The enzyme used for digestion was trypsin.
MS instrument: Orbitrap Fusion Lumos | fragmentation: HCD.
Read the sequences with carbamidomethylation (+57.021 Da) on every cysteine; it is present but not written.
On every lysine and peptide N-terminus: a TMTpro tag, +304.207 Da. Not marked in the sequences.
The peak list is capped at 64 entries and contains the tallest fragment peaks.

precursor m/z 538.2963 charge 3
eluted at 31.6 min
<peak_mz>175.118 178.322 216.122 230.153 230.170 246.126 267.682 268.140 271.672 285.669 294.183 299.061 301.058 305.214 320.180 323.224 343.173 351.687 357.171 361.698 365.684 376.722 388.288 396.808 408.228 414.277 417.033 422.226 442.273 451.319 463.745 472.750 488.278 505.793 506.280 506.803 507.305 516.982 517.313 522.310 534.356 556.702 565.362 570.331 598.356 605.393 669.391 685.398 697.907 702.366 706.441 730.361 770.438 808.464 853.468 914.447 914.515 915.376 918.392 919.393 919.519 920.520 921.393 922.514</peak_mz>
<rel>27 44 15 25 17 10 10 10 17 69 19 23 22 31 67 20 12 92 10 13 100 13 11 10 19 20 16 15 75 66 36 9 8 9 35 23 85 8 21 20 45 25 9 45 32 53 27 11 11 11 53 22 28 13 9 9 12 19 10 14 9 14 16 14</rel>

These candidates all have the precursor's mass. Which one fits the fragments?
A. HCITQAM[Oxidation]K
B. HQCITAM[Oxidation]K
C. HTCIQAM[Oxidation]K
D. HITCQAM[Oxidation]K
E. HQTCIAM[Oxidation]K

Which one? B, HQCITAM[Oxidation]K.

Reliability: firm
Fragment matches: 285.669 (b2++), 305.214 (cleaved tag), 357.171 (b3-NH3++), 365.684 (b3++), 376.722 (y4-H2O++), 414.277 (a1+), 422.226 (b4++), 442.273 (b1+), 451.319 (y1+), 463.745 (b5-H2O++), 472.750 (b5++), 534.356 (y2-CH4SO+), 570.331 (b2+), 598.356 (y2+), 605.393 (y3-CH4SO+), 669.391 (y3+), 702.366 (a3+), 706.441 (y4-CH4SO+), 730.361 (b3+), 770.438 (y4+)